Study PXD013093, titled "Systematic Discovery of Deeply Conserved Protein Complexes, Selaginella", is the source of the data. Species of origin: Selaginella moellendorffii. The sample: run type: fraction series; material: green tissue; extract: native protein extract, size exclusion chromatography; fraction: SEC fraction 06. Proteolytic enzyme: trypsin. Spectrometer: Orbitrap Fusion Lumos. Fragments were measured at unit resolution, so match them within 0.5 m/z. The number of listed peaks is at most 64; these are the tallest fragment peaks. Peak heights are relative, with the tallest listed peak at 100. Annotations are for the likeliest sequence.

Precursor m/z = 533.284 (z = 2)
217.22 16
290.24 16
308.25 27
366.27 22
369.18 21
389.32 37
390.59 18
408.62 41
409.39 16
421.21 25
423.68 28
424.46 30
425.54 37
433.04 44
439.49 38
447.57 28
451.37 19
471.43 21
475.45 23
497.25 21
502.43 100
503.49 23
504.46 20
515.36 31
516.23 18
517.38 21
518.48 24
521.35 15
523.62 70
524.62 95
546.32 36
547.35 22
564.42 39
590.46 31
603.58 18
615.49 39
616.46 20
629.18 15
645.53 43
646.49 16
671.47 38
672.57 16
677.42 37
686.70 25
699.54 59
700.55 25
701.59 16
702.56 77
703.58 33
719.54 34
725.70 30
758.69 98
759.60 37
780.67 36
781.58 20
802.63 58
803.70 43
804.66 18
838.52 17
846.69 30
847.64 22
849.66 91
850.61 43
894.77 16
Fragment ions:
217.22	b2
290.24	y2
389.32	y3
425.54	y7++
451.37	b4
502.43	y4
503.49	y4 isotope
524.62	prec-H2O++
564.42	b5
615.49	y5
616.46	y5 isotope
677.42	b6
702.56	y6
703.58	y6 isotope
849.66	y7
850.61	y7 isotope
Suggested sequence: TDFSILVDR [99%]
Elemental formula: C47H76N12O16; Theoretical neutral mass: 1064.5502 Da; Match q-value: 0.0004; Residues the ladder does not order: T1-D2, D8-R9